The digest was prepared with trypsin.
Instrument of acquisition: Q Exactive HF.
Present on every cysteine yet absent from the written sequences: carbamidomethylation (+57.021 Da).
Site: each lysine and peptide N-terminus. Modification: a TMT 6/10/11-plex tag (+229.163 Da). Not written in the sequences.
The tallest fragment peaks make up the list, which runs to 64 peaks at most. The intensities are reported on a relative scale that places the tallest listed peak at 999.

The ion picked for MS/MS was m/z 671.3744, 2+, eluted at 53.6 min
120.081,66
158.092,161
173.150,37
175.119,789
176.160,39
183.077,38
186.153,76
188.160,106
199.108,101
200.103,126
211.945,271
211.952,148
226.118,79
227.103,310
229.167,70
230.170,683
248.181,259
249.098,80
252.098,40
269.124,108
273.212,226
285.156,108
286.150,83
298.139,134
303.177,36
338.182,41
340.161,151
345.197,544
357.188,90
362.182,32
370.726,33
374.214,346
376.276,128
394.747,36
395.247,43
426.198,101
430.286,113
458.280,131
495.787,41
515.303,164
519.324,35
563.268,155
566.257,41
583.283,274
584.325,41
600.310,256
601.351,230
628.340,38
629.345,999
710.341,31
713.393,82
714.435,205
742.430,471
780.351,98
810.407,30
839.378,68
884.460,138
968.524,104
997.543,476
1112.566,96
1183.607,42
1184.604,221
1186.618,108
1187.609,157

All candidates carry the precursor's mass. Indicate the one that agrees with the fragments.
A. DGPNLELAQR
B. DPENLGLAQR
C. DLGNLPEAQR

C
Matched b and y fragment ions: 6 for A, 6 for B and 13 for C.

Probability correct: 90%
Peak annotations: 175.119: y1, 303.177: y2, 374.214: y3, 600.310: y5, 713.393: y6, 884.460: y8, 997.543: y9, 345.197: b1, 458.280: b2, 515.303: b3, 629.345: b4, 742.430: b5, 968.524: b7, 158.092: y1-NH3, 286.150: y2-NH3, 357.188: y3-NH3, 583.283: y5-NH3, 810.407: y7-NH3, 430.286: a2, 601.351: a4, 714.435: a5, 199.108: internal PE-CO, 200.103: internal AQ, 227.103: internal PE, 285.156: internal LGN, 298.139: internal PEA, 426.198: internal PEAQ, 230.170: tag ion
Another precursor seems to contribute: SMDFEEAER (2+, m/z 671.81): 563.268: b3, 710.341: b4, 780.351: y6, 839.378: b5